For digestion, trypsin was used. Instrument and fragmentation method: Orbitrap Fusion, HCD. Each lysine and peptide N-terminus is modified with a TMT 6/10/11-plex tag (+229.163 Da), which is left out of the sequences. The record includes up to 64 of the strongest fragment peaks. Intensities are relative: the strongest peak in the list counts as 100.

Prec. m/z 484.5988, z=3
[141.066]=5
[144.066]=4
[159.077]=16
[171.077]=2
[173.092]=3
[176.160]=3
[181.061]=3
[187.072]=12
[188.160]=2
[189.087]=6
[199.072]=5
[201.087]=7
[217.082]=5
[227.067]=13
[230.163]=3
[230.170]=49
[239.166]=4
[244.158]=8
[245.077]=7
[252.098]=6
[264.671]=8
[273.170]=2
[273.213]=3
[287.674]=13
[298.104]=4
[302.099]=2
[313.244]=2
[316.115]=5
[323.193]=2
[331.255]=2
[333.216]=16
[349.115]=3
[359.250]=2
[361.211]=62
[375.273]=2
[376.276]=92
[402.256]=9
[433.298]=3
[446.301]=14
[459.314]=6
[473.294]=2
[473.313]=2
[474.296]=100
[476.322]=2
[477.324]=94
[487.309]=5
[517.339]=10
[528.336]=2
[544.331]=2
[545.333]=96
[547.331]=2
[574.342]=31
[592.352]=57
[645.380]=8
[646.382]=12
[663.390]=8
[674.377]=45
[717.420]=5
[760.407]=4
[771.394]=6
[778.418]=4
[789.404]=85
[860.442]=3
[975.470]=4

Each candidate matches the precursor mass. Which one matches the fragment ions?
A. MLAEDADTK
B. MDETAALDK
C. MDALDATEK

A, namely MLAEDADTK.

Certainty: 99%
Labelled peaks:
  376.276 y1
  477.324 y2
  239.166 y2^2
  592.352 y3
  663.390 y4
  778.418 y5
  361.211 b1
  474.296 b2
  545.333 b3
  674.377 b4
  789.404 b5
  860.442 b6
  975.470 b7
  359.250 y1-NH3
  459.314 y2-H2O
  230.163 y2-H2O^2
  574.342 y3-H2O
  287.674 y3-H2O^2
  645.380 y4-H2O
  323.193 y4-H2O^2
  760.407 y5-H2O
  771.394 b5-H2O
  333.216 a1
  446.301 a2
  517.339 a3
  646.382 a4
  159.077 DA-CO internal
  173.092 AE-CO internal
  187.072 DA internal
  189.087 DT-CO internal
  199.072 DT-H2O internal
  201.087 AE internal
  217.082 DT internal
  227.067 ED-H2O internal
  245.077 ED internal
  298.104 AED-H2O internal
  302.099 DAD internal
  316.115 AED internal
  230.170 cleaved tag